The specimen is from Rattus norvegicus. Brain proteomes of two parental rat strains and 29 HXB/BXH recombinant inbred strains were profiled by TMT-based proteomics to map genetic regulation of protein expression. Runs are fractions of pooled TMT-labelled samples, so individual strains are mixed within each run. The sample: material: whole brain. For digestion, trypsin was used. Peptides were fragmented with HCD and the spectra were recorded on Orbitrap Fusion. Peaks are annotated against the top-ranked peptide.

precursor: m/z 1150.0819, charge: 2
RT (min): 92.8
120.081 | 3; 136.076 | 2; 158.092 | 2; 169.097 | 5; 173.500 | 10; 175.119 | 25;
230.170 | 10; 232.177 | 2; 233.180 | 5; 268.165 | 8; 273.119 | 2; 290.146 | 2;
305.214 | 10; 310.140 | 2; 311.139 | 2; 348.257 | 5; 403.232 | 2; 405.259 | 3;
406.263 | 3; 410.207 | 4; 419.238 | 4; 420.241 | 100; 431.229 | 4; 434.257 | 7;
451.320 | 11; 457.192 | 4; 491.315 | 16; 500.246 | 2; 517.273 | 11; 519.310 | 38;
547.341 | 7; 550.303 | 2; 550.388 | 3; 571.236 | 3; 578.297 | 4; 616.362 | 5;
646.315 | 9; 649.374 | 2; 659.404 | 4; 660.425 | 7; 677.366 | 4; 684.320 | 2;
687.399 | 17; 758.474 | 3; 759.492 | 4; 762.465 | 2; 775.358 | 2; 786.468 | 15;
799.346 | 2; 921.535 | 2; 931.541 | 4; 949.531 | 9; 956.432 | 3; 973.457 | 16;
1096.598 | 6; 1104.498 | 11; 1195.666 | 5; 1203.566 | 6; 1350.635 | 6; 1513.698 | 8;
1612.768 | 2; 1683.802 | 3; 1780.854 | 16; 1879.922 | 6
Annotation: 175.12 [y1 +R] | 290.15 [y2 +D] | 403.23 [y3 +I] | 517.27 [y4 +N] | 646.32 [y5 +E] | 775.36 [y6 +E] | 973.46 [y8 +PT] | 1104.50 [y9 +M] | 1203.57 [y10 +V] | 1350.64 [y11 +F] | 1513.70 [y12 +Y] | 1612.77 [y13 +V] | 1683.80 [y14 +A] | 1780.85 [y15 +P] | 1879.92 [y16 +V] | 420.24 [b1 +[TMTpro]-D] | 519.31 [b2 +V] | 616.36 [b3 +P] | 687.40 [b4 +A] | 786.47 [b5 +V] | 949.53 [b6 +Y] | 1096.60 [b7 +F] | 1195.67 [b8 +V] | 158.09 [y1-NH3] | 273.12 [y2-NH3] | 500.25 [y4-NH3] | 956.43 [y8-NH3] | 491.32 [a2] | 659.40 [a4] | 758.47 [a5] | 921.54 [a6] | 169.10 [internal PA] | 268.17 [internal VPA] | 311.14 [internal YF] | 410.21 [internal VYF] | 431.23 [internal PAVY] | 457.19 [internal PTEE] | 571.24 [internal PTEEN] | 578.30 [internal PAVYF] | 677.37 [internal PAVYFV] | 684.32 [internal PTEENI] | 120.08 [immonium F] | 136.08 [immonium Y] | 305.21 [cleaved tag]
Best match: [TMTpro]-DVPAVYFVMPTEENIDR
Confidence: high
Could also be: none
Modified residues: a TMTpro tag on the N-terminus; Monoisotopic mass: 2298.1527 Da; Precursor mass error: -1.5 ppm; Explained intensity: 81%; Backbone bonds with an ion: 15 of 16; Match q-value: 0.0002; Protein: Sec1 family domain-containing protein 1 (Scfd1, Q62991); Location: 80-96; Measured neutral mass: 2298.149 Da